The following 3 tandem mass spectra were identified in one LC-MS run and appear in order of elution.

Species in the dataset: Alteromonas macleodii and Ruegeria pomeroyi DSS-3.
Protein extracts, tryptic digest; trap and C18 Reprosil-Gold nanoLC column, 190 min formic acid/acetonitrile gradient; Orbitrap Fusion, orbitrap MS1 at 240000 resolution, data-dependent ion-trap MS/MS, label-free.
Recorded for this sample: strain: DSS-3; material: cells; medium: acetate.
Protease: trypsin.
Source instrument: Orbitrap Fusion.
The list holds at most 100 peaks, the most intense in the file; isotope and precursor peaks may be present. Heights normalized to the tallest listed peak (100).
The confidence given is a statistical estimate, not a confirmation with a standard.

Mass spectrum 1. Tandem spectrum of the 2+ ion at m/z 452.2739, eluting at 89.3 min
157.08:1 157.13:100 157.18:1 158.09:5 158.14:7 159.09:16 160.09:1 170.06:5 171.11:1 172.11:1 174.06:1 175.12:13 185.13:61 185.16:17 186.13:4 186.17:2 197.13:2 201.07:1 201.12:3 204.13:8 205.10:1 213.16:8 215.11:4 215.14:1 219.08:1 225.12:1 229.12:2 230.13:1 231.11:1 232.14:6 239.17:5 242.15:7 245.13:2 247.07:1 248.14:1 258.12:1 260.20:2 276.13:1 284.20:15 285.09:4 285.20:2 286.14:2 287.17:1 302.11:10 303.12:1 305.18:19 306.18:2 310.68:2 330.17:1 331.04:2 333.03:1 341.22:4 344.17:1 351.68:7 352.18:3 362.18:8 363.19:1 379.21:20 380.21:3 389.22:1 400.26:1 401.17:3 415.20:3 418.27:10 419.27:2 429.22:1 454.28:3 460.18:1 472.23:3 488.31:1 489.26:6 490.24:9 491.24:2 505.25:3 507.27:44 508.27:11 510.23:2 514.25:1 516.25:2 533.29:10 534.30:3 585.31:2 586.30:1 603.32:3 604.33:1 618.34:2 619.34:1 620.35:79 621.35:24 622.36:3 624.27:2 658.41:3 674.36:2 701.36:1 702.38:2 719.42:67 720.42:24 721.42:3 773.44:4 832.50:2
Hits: {"ALVLQFGR": "secure"}
Peak assignments: 157.13 -> a2, 620.35 -> y5, 719.42 -> y6, 185.13 -> b2, 507.27 -> y4, 720.42 -> y6 13C, 621.35 -> y5 13C, 379.21 -> y3, 185.16 -> int LV-CO, 284.20 -> b3, 175.12 -> y1, 508.27 -> y4 13C, 490.24 -> y4-NH3, 213.16 -> int LV, 362.18 -> y3-NH3, 158.14 -> a2 13C, 242.15 -> int LQ, 489.26 -> y4-H2O, 232.14 -> y2, 158.09 -> y1-NH3, 186.13 -> b2 13C, 341.22 -> int VLQ, 215.11 -> y2-NH3, 721.42 -> y6 13C2, 622.36 -> y5 13C2, 380.21 -> y3 13C, 603.32 -> y5-NH3, 832.50 -> y7, 491.24 -> y4-NH3 13C, 285.20 -> b3 13C, 310.68 -> y5++, 186.17 -> int LV-CO 13C, 248.14 -> int QF-CO, 276.13 -> int QF, 389.22 -> int LQF, 363.19 -> y3-NH3 13C, 604.33 -> y5-NH3 13C, 205.10 -> int FG

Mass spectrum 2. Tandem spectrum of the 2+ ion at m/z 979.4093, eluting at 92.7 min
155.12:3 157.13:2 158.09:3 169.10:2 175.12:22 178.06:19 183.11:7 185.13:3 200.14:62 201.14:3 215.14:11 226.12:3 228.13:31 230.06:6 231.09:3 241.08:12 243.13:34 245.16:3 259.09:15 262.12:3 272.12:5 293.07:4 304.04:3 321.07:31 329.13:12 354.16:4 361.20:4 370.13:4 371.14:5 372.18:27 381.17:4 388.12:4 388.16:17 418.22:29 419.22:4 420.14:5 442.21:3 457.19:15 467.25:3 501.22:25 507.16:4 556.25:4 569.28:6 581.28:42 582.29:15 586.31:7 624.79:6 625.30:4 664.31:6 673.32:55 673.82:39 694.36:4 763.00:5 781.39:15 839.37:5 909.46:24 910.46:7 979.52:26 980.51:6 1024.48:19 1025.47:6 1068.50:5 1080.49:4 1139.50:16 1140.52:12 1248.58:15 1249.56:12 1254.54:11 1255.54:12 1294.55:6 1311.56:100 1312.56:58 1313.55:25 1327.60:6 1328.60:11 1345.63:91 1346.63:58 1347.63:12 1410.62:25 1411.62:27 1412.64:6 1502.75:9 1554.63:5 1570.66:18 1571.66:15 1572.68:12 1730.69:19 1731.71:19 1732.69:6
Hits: {"NIC[+57.0215]C[+57.0215]VGDDDQSIYGWR": "secure"}
Peak assignments: 1311.56 -> y11, 200.14 -> a2, 1312.56 -> y11 13C, 581.28 -> y4, 228.13 -> b2, 321.07 -> int C[+57.0215]C[+57.0215], 418.22 -> y3, 1411.62 -> y12 13C, 1313.55 -> y11 13C2, 1410.62 -> y12, 909.46 -> y7, 175.12 -> y1, 1731.71 -> y14 13C, 1730.69 -> y14, 1024.48 -> y8, 1570.66 -> y13, 388.16 -> b3, 1139.50 -> y9, 582.29 -> y4 13C, 781.39 -> y6, 1571.66 -> y13 13C, 1255.54 -> y10 13C, 1140.52 -> y9 13C, 1572.68 -> y13 13C2, 1254.54 -> y10, 910.46 -> y7 13C, 1412.64 -> y12 13C2, 371.14 -> b3-NH3, 272.12 -> int VGD, 420.14 -> int C[+57.0215]C[+57.0215]V, 419.22 -> y3 13C, 694.36 -> y5, 293.07 -> int C[+57.0215]C[+57.0215]-CO, 361.20 -> y2, 158.09 -> y1-NH3, 201.14 -> a2 13C

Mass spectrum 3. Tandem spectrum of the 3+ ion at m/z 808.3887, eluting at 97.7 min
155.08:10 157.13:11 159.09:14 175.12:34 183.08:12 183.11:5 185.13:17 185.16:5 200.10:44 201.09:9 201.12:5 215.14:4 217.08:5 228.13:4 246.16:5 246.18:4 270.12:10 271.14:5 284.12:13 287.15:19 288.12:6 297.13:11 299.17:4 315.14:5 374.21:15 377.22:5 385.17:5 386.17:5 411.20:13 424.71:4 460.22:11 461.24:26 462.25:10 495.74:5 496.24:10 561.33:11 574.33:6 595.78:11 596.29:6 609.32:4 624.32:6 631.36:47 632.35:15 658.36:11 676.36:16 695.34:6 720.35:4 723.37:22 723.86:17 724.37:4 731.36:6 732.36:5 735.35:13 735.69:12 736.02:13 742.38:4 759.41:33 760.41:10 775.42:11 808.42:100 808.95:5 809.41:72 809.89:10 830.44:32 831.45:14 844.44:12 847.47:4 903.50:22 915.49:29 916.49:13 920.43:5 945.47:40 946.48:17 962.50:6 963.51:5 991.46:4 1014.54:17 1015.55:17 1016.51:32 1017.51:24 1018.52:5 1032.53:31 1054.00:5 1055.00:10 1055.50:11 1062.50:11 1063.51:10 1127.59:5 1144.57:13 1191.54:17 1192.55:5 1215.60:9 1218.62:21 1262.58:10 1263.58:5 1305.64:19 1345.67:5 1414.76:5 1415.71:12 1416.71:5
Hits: {"QWLVDSHAAAEAQADAQGLSGAAR": "probable"}
Peak assignments: 631.36 -> y7, 200.10 -> int AQ, 945.47 -> y10, 175.12 -> y1, 759.41 -> y8, 830.44 -> y9, 1016.51 -> y11, 461.24 -> y5, 1017.51 -> y11 13C, 287.15 -> a2, 946.48 -> y10 13C, 1191.54 -> b11-NH3, 374.21 -> y4, 159.09 -> imm(W), 831.45 -> y9 13C, 735.35 -> y16-NH3++, 1144.57 -> y12, 411.20 -> b3-NH3, 183.08 -> int AE-H2O, 1062.50 -> b10-NH3, 297.13 -> b2-H2O, 460.22 -> b8-H2O++, 595.78 -> b11-H2O++, 462.25 -> y5 13C, 760.41 -> y8 13C, 1063.51 -> b10-NH3 13C, 1262.58 -> b12-NH3, 201.09 -> int AE, 1215.60 -> y13, 574.33 -> y6, 624.32 -> b5-H2O, 695.34 -> b13-H2O++, 1192.55 -> b11-NH3 13C, 1054.00 -> b21++, 386.17 -> int AQAD, 315.14 -> b2, 920.43 -> b8-NH3, 495.74 -> b9-H2O++, 1018.52 -> y11 13C2, 183.11 -> int LS-H2O, 201.12 -> int LS, 246.16 -> y2, 1263.58 -> b12-NH3 13C, 271.14 -> int AQA, 991.46 -> b9-NH3, 742.38 -> y8-NH3, 299.17 -> int QGL, 424.71 -> b7-H2O++